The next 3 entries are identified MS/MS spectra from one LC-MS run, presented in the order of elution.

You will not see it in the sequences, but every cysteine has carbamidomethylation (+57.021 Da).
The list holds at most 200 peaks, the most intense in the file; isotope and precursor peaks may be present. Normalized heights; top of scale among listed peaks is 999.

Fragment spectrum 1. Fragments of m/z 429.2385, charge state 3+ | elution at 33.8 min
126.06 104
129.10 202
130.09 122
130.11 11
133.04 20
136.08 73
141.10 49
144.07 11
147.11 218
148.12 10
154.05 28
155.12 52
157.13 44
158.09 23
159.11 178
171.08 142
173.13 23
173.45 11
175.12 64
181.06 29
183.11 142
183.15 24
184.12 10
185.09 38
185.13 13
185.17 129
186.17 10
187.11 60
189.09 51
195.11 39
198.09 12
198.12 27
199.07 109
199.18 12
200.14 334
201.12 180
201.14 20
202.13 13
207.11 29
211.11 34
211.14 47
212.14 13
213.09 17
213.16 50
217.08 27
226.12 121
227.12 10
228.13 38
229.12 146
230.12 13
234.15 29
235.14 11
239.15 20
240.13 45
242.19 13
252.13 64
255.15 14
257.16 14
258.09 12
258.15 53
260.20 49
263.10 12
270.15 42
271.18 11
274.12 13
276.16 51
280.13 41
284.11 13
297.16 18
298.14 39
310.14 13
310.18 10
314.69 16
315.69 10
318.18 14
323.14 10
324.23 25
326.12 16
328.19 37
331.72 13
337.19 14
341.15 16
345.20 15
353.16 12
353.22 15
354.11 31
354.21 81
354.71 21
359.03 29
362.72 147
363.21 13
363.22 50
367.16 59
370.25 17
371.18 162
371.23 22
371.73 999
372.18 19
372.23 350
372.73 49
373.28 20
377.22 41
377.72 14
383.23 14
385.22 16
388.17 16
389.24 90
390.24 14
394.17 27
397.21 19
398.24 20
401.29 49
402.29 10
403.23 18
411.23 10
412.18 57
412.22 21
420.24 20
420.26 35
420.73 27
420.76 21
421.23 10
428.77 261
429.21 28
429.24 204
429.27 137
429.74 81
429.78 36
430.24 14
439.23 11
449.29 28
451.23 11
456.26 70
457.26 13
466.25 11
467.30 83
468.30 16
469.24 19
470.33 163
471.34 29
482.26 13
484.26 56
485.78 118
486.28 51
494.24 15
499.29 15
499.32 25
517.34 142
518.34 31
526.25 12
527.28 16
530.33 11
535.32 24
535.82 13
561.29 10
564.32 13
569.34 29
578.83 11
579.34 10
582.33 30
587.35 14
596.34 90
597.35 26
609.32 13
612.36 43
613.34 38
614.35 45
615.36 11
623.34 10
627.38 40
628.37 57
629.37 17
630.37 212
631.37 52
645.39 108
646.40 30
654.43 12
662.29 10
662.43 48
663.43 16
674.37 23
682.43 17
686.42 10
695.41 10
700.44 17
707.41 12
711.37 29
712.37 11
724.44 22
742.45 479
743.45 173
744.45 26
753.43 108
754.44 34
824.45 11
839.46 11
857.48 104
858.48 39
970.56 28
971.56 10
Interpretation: ESVLDPQKLEK
Probability correct: 0.99
Chemical formula: C56H96N14O20 | Intensity explained: 56%
What each peak is: 147.11 (y1) | 276.16 (y2) | 389.24 (y3) | 517.34 (y4) | 645.39 (y5) | 742.45 (y6) | 371.73 (y6++) | 857.48 (y7) | 970.56 (y8) | 485.78 (y8++) | 535.32 (y9++) | 578.83 (y10++) | 217.08 (b2) | 129.10 (y1-H2O) | 130.09 (y1-NH3) | 258.15 (y2-H2O) | 371.23 (y3-H2O) | 499.32 (y4-H2O) | 627.38 (y5-H2O) | 628.37 (y5-NH3) | 314.69 (y5-NH3++) | 724.44 (y6-H2O) | 362.72 (y6-H2O++) | 363.21 (y6-NH3++) | 839.46 (y7-H2O) | 420.24 (y7-H2O++) | 420.73 (y7-NH3++) | 199.07 (b2-H2O) | 298.14 (b3-H2O) | 411.23 (b4-H2O) | 526.25 (b5-H2O) | 189.09 (a2) | 429.24 (prec+++) | 159.11 (internal SV-CO) | 185.09 (internal DP-CO) | 185.17 (internal VL-CO) | 187.11 (internal SV) | 198.12 (internal PQ-CO) | 201.12 (internal LD-CO) | 213.09 (internal DP) | 213.16 (internal VL) | 226.12 (internal PQ) | 229.12 (internal LD) | 242.19 (internal KL) | 257.16 (internal QK) | 328.19 (internal VLD) | 341.15 (internal DPQ) | 354.21 (internal PQK) | 370.25 (internal QKL) | 467.30 (internal PQKL) | 469.24 (internal DPQK) | 499.29 (internal QKLE) | 596.34 (internal PQKLE) | 130.11 (y1-H2O isotope) | 148.12 (y1 isotope) | 186.17 (internal VL-CO isotope) | 202.13 (internal LD-CO isotope) | 227.12 (internal PQ isotope) | 230.12 (internal LD isotope) | 363.22 (y6-H2O++ isotope) | 372.23 (y6++ isotope) | 372.73 (y6++ 2nd isotope) | 390.24 (y3 isotope) | 421.23 (y7-NH3++ isotope) | 468.30 (internal PQKL isotope) | 486.28 (y8++ isotope) | 518.34 (y4 isotope) | 535.82 (y9++ isotope) | 579.34 (y10++ isotope) | 597.35 (internal PQKLE isotope) | 629.37 (y5-NH3 isotope) | 646.40 (y5 isotope) | 743.45 (y6 isotope) | 744.45 (y6 2nd isotope) | 858.48 (y7 isotope) | 971.56 (y8 isotope)

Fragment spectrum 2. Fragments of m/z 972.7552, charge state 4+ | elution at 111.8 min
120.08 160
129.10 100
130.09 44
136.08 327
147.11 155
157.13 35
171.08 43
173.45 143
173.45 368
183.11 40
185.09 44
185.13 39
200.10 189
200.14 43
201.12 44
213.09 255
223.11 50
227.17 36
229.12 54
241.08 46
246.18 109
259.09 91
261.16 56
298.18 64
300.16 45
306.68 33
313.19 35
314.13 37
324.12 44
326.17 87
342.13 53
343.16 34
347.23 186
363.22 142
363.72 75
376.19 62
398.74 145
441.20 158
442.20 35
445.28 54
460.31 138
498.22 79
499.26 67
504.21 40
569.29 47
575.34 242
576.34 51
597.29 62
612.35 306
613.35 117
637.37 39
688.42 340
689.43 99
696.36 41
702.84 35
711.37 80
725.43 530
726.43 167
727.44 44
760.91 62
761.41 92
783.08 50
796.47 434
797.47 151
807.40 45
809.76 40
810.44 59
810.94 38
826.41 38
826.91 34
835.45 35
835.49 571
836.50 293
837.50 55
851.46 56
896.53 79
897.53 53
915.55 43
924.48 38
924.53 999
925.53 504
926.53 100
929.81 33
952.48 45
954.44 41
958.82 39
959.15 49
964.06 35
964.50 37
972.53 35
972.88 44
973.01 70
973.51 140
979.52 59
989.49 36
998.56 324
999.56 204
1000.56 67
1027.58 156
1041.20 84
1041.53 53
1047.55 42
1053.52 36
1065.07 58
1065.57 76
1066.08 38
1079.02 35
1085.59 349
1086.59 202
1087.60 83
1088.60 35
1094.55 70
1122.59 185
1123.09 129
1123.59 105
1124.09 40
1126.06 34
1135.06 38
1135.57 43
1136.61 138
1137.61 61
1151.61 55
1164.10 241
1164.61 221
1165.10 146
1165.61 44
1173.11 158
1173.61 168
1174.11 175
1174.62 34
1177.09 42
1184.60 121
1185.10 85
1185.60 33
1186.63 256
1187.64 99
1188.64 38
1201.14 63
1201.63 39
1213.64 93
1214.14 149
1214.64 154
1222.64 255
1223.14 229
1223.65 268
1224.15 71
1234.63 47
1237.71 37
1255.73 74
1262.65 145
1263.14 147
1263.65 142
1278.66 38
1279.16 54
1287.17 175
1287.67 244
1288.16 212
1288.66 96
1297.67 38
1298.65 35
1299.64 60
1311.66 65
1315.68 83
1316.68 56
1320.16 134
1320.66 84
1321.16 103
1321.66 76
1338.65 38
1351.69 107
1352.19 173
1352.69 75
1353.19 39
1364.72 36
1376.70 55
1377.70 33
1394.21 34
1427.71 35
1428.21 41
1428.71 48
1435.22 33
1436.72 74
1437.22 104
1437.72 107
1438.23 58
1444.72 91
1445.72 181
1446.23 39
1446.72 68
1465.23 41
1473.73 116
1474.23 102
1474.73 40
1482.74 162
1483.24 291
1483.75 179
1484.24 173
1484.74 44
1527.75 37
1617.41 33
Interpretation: RVNELLAQPDIDGVVITHGTDTVEETSYFLDLTVK
Probability correct: 0.99
Chemical formula: C172H275N43O59 | Intensity explained: 84%
What each peak is: 147.11 (y1) | 246.18 (y2) | 347.23 (y3) | 460.31 (y4) | 575.34 (y5) | 688.42 (y6) | 835.49 (y7) | 998.56 (y8) | 1085.59 (y9) | 1186.63 (y10) | 1315.68 (y11) | 1444.72 (y12) | 1135.06 (y20++) | 1184.60 (y21++) | 1262.65 (y23++) | 1320.16 (y24++) | 1376.70 (y25++) | 1482.74 (y27++) | 499.26 (b4) | 612.35 (b5) | 306.68 (b5++) | 725.43 (b6) | 363.22 (b6++) | 796.47 (b7) | 398.74 (b7++) | 924.53 (b8) | 1136.61 (b10) | 1364.72 (b12) | 711.37 (b13++) | 760.91 (b14++) | 810.44 (b15++) | 1065.07 (b20++) | 1122.59 (b21++) | 1173.11 (b22++) | 1222.64 (b23++) | 1287.17 (b24++) | 1351.69 (b25++) | 1445.72 (b27++) | 129.10 (y1-H2O) | 130.09 (y1-NH3) | 1297.67 (y11-H2O) | 1298.65 (y11-NH3) | 1427.71 (y12-NH3) | 1126.06 (y20-H2O++) | 1311.66 (y24-NH3++) | 1473.73 (y27-H2O++) | 120.08 (b2-NH3++) | 1164.10 (b22-H2O++) | 1213.64 (b23-H2O++) | 1278.66 (b24-NH3++) | 1436.72 (b27-H2O++) | 896.53 (a8) | 157.13 (internal LA-CO) | 183.11 (internal TV-H2O) | 185.09 (internal PD-CO) | 185.13 (internal LA) | 200.10 (internal AQ) | 201.12 (internal TV) | 213.09 (internal PD) | 227.17 (internal LL) | 229.12 (internal DI) | 241.08 (internal EE-H2O) | 259.09 (internal EE) | 313.19 (internal LAQ) | 326.17 (internal PDI) | 343.16 (internal VNE) | 376.19 (internal FLD) | 441.20 (internal PDID) | 498.22 (internal PDIDG) | 597.29 (internal PDIDGV) | 136.08 (Imm-Y) | 363.72 (b6++ isotope) | 442.20 (internal PDID isotope) | 576.34 (y5 isotope) | 613.35 (b5 isotope) | 689.43 (y6 isotope) | 726.43 (b6 isotope) | 727.44 (b6 2nd isotope) | 761.41 (b14++ isotope) | 797.47 (b7 isotope) | 810.94 (b15++ isotope) | 836.50 (y7 isotope) | 837.50 (y7 2nd isotope) | 897.53 (a8 isotope) | 925.53 (b8 isotope) | 926.53 (b8 2nd isotope) | 999.56 (y8 isotope) | 1000.56 (y8 2nd isotope) | 1065.57 (b20++ isotope) | 1066.08 (b20++ 2nd isotope) | 1086.59 (y9 isotope) | 1087.60 (y9 2nd isotope) | 1088.60 (y9 3rd isotope) | 1123.09 (b21++ isotope) | 1123.59 (b21++ 2nd isotope) | 1124.09 (b21++ 3rd isotope) | 1135.57 (y20++ isotope) | 1137.61 (b10 isotope) | 1164.61 (b22-H2O++ isotope) | 1165.10 (b22-H2O++ 2nd isotope) | 1165.61 (b22-H2O++ 3rd isotope) | 1173.61 (b22++ isotope) | 1174.11 (b22++ 2nd isotope) | 1174.62 (b22++ 3rd isotope) | 1185.10 (y21++ isotope) | 1185.60 (y21++ 2nd isotope) | 1187.64 (y10 isotope) | 1188.64 (y10 2nd isotope) | 1214.14 (b23-H2O++ isotope) | 1214.64 (b23-H2O++ 2nd isotope) | 1223.14 (b23++ isotope) | 1223.65 (b23++ 2nd isotope) | 1224.15 (b23++ 3rd isotope) | 1263.14 (y23++ isotope) | 1263.65 (y23++ 2nd isotope) | 1279.16 (b24-NH3++ isotope) | 1287.67 (b24++ isotope) | 1288.16 (b24++ 2nd isotope) | 1288.66 (b24++ 3rd isotope) | 1316.68 (y11 isotope) | 1320.66 (y24++ isotope) | 1321.16 (y24++ 2nd isotope) | 1321.66 (y24++ 3rd isotope) | 1352.19 (b25++ isotope) | 1352.69 (b25++ 2nd isotope) | 1353.19 (b25++ 3rd isotope) | 1428.71 (y12-NH3 isotope) | 1437.22 (b27-H2O++ isotope) | 1437.72 (b27-H2O++ 2nd isotope) | 1438.23 (b27-H2O++ 3rd isotope) | 1446.23 (b27++ isotope) | 1474.23 (y27-H2O++ isotope) | 1474.73 (y27-H2O++ 2nd isotope) | 1483.24 (y27++ isotope) | 1483.75 (y27++ 2nd isotope) | 1484.24 (y27++ 3rd isotope)

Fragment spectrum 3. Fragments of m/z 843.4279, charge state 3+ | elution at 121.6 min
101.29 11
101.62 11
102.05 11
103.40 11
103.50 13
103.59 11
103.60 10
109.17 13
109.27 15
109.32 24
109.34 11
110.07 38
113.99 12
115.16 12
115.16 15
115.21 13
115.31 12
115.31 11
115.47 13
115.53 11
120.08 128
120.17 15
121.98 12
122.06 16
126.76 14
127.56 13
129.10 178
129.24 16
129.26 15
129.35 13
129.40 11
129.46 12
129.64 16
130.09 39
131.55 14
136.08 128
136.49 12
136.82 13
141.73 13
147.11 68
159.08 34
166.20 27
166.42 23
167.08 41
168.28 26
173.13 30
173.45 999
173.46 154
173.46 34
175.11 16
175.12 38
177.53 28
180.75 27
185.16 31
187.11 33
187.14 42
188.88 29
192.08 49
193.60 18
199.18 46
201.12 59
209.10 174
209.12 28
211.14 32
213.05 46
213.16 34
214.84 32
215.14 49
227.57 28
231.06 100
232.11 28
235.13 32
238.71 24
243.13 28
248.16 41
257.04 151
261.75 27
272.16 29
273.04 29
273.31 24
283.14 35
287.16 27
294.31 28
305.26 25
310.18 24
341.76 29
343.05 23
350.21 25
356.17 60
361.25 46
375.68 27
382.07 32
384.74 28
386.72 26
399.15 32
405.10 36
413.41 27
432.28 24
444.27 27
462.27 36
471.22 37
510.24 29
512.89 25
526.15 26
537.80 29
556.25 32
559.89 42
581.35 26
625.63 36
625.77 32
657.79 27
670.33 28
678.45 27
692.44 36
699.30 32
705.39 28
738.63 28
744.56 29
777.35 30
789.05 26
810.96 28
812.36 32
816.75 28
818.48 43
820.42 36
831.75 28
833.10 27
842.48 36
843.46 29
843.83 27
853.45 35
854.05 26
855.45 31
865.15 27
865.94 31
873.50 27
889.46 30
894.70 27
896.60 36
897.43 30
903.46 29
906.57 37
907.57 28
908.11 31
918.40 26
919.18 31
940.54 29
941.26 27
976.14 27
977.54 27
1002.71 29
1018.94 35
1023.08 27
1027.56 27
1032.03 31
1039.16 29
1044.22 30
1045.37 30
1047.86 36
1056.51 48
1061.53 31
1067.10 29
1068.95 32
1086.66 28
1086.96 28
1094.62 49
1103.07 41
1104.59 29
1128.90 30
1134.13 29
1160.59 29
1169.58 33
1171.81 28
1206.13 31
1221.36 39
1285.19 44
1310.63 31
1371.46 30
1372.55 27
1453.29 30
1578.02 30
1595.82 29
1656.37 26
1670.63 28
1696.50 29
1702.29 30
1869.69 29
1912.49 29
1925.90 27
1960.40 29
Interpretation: AHFAEYKLEETDGMTLFIALTK
Probability correct: 0.90
Chemical formula: C116H178N26O35S | Intensity explained: 16% | Source protein: Fumarate reductase iron-sulfur subunit (frdB, A0AA86ALI7) | Protein positions: 12-33
What each peak is: 147.11 (y1) | 248.16 (y2) | 361.25 (y3) | 432.28 (y4) | 692.44 (y6) | 906.57 (y8) | 1094.62 (y10) | 1160.59 (y20++) | 209.10 (b2) | 356.17 (b3) | 556.25 (b5) | 129.10 (y1-H2O) | 130.09 (y1-NH3) | 102.05 (Imm-E) | 110.07 (Imm-H) | 120.08 (Imm-F) | 136.08 (Imm-Y) | 907.57 (y8 isotope)

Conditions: The study covers Sulfurospirillum multivorans and Sulfurospirillum cavolei NBRC 109482. Recorded for this sample: material: cells; extract: crude extract, short SDS gel cleanup. Protease used: trypsin. MS2 spectra: HCD, acquired on Orbitrap Fusion.